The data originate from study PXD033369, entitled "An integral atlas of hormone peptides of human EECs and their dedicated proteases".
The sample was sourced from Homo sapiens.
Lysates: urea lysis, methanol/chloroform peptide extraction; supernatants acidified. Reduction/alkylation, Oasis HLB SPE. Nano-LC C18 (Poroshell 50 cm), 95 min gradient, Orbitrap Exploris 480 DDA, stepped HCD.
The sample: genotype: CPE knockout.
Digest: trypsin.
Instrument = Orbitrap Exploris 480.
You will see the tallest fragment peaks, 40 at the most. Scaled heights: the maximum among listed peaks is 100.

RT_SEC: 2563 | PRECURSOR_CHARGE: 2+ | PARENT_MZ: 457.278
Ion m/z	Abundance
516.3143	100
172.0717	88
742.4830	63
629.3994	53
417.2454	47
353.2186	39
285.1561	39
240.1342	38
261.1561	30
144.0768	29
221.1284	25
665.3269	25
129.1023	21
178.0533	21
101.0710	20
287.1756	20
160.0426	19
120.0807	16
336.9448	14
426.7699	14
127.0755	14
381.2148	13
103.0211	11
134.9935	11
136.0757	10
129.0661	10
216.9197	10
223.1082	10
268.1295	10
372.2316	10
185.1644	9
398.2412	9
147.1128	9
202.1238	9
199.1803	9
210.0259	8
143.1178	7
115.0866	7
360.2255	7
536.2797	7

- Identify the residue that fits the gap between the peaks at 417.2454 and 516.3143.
  That is a gap of 99.0689, so it matches valine (V) (residue mass 99.0684).

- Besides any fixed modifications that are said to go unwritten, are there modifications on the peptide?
  Yes. On the peptide: carbamylation on the N-terminus.

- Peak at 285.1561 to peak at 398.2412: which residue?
  The interval measures 113.0851 and matches leucine or isoleucine (L/I), residue mass 113.0841.

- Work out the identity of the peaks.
  147.1128 = y1, 261.1561 = y2, 360.2255 = y3, 417.2454 = y4, 516.3143 = y5, 629.3994 = y6, 742.4830 = y7, 172.0717 = b1, 285.1561 = b2, 398.2412 = b3, 129.1023 = y1-H2O, 268.1295 = b2-NH3, 381.2148 = b3-NH3, 144.0768 = a1, 101.0710 = imm. Q

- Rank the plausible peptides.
  1) [Carbamyl]-QLIVGVNK | 85%
2) something else | 15%

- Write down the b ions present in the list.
  b1, b2 and b3.

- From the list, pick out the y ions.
  y1, y2, y3, y4, y5, y6 and y7.

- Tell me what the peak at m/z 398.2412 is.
  m/z: 398.2412 | Ion: b3 | Description: the first 3 residues (QLI), charge 1+